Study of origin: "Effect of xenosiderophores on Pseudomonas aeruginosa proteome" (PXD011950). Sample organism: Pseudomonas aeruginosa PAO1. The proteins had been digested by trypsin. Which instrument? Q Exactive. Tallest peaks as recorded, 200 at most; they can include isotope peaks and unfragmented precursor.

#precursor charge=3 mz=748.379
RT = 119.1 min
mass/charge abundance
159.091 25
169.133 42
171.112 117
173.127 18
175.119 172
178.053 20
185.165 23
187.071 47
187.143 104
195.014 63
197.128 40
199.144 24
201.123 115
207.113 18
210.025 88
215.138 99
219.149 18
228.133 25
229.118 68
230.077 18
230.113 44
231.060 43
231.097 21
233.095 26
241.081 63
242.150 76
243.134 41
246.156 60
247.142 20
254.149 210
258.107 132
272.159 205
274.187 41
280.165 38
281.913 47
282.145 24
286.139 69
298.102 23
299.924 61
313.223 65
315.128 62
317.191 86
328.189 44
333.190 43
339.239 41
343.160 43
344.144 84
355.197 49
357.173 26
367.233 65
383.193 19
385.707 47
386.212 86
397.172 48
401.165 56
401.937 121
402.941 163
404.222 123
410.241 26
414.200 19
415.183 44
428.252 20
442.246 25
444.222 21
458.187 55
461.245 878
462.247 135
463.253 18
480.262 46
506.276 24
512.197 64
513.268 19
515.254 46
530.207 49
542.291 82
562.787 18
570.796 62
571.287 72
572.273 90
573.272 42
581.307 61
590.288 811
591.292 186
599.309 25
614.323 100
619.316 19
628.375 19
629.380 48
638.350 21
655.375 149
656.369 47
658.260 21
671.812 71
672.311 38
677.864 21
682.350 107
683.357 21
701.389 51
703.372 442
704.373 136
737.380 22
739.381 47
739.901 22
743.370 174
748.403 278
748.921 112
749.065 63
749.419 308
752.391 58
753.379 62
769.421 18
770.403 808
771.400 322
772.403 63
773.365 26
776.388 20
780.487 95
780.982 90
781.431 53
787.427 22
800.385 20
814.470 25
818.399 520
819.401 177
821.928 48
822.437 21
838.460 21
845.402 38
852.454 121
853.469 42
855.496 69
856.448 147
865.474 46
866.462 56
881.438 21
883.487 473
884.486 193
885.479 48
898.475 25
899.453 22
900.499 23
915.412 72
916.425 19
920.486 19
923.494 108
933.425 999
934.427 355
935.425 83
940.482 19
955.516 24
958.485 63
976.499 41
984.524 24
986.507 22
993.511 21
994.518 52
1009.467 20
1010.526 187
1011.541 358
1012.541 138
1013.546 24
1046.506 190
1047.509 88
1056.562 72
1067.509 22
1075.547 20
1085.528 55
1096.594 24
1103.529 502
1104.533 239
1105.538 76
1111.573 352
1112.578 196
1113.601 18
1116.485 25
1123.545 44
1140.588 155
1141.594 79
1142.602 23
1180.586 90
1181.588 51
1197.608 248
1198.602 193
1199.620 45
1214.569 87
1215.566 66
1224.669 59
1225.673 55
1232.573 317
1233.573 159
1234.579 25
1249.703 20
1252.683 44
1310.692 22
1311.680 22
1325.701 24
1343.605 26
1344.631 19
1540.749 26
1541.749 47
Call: KALNDLDIQEGLDDLEGSAAR - 99%
Modified residues: none | Cleavages seen: 17 of 20 | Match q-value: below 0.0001 | Organism: Pseudomonas aeruginosa | Stretches of unproven order: K1-L3, N4-D5
Interpreted peaks: 933.425: y9; 461.245: y5; 590.288: y6; 770.403: b7; 818.399: y8; 1103.529: y11; 883.487: b8; 703.372: y7; 1011.541: b9; 934.427: y9 13C; 771.400: b7 13C; 1232.573: y12; 1197.608: b11; 1104.533: y11 13C; 884.486: b8 13C; 1198.602: b11 13C; 1046.506: y10; 591.292: y6 13C; 819.401: y8 13C; 175.119: y1; 1233.573: y12 13C; 1140.588: b10; 655.375: b6; 1012.541: b9 13C; 704.373: y7 13C; 462.247: y5 13C; 258.107: internal QE; 404.222: y4; 171.112: internal GL; 201.123: internal DL-CO; 215.138: internal LE-CO; 1180.586: b11-NH3; 572.273: y6-H2O; 1047.509: y10 13C; 1214.569: y12-H2O; 386.212: y4-H2O; 317.191: y3; 344.144: internal DLD; 935.425: y9 13C2; 542.291: b5; 1141.594: b10 13C; 242.150: internal IQ; 1105.538: y11 13C2; 915.412: y9-H2O; 671.812: y13-H2O++; 286.139: internal GLD; 855.496: a8; 229.118: internal DL; 1215.566: y12-H2O 13C; 313.223: b3; 772.403: b7 13C2; 570.796: b10++; 753.379: b7-NH3; 315.128: internal QEG; 246.156: y2; 752.391: b7-H2O; 866.462: b8-NH3; 401.165: internal GLDD; 458.187: internal NDLD; 1085.528: y11-H2O; 994.518: b9-NH3; 1181.588: b11-NH3 13C; 385.707: b7++; 1541.749: b14 13C; 187.071: internal EG; 865.474: b8-H2O; 415.183: internal EGLD; 328.189: b6++; 230.113: internal SAA; 231.060: internal DD; 343.160: internal LND; 573.272: y6-H2O 13C; 243.134: internal LE; 672.311: y13-H2O++ 13C; 1540.749: b14; 357.173: internal DIQ; 1343.605: y13-NH3; 410.241: b4-NH3; 442.246: b8++; 599.309: b11++; 228.133: internal LN; 1234.579: y12 13C2; 506.276: b9++; 1013.546: b9 13C2; 1142.602: b10 13C2; 1310.692: b12; 638.350: b6-NH3; 444.222: y5-NH3; 800.385: y8-H2O; 414.200: internal ALND; 230.077: internal ND; 463.253: y5 13C2